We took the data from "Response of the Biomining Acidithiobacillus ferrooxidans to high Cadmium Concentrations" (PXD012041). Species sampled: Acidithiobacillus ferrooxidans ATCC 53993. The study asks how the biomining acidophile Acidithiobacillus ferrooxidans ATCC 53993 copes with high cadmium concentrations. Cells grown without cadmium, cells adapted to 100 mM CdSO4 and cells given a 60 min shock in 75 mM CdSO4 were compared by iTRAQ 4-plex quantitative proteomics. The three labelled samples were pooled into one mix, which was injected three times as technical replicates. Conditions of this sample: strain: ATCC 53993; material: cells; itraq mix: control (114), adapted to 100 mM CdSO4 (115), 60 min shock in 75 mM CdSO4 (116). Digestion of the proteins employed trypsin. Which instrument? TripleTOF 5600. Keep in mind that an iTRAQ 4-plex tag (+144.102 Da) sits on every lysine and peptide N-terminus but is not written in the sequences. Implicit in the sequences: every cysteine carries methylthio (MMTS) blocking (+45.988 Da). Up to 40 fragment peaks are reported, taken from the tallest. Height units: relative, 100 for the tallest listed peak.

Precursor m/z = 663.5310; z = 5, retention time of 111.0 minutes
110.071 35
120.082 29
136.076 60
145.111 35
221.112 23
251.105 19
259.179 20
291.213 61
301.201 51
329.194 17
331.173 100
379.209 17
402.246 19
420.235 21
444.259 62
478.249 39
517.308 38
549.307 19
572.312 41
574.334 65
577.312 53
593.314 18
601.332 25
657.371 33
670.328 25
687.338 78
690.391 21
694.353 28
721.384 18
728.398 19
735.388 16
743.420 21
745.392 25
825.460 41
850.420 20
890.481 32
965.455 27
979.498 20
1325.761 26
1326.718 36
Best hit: ADIQDYNSTPKYETFSYLPAM[+15.9949]GPEK
ID confidence: probable
Modified residues: oxidation on M21; Chemical formula: C141[13C]9H225N32[15N]3O47S; Calculated monoisotopic mass: 3312.6226 Da; Error: -1.2 ppm; Backbone bonds with an ion: 9 of 24; Precursor neutral mass: 3312.619 Da; Residues whose order the peaks leave open: A1-D2, N7-T9, P10-M21, P23-E24
Ions assigned: 331.173 is b2, 687.338 is b5, 574.334 is y4, 444.259 is b3, 291.213 is y1, 136.076 is imm(Y), 825.460 is y7-CH4SO, 572.312 is b4, 517.308 is y3, 657.371 is y5-CH4SO, 120.082 is imm(F), 670.328 is b5-NH3, 850.420 is b6, 402.246 is y2-H2O, 721.384 is y16^3